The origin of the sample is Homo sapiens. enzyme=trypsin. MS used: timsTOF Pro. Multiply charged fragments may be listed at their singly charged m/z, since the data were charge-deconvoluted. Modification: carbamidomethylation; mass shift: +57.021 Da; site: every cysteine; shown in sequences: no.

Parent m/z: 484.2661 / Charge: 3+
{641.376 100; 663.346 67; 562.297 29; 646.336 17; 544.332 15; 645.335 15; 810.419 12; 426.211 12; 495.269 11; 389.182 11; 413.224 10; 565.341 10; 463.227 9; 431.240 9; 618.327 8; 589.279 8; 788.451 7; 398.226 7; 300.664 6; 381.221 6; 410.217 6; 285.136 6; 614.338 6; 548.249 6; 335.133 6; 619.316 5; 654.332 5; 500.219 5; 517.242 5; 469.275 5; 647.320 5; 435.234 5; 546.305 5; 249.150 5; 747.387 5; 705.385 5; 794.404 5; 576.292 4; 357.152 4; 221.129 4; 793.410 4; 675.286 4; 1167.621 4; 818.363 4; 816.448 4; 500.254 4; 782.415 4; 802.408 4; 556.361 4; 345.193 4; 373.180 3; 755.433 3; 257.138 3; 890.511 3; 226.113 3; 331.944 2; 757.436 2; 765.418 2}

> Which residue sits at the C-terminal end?
K, that is, lysine.

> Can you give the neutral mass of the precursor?
Using (m/z − 1.00728) × 3, the mass is 1449.776 Da.

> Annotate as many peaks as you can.
257.138 (int. FH-CO), 285.136 (int. FH), 335.133 (int. NYG), 389.182 (b3-NH3), 431.240 (y3), 435.234 (a4), 463.227 (b4), 495.269 (int. PIFH), 544.332 (y4), 562.297 (b5), 641.376 (y5), 645.335 (b6-H2O), 663.346 (b6), 782.415 (a7), 788.451 (y6), 810.419 (b7), 1167.621 (b10)

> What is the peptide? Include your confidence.
KNYGVTFPIFHK
Assignment confidence: 0.99
Other candidates: none in contention

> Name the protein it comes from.
Probable glutathione peroxidase 8 (GPX8, Q8TED1), residues 128 to 139.

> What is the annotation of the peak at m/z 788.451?
At m/z 788.451: y6, corresponding to the last 6 residues (FPIFHK), charge 1+.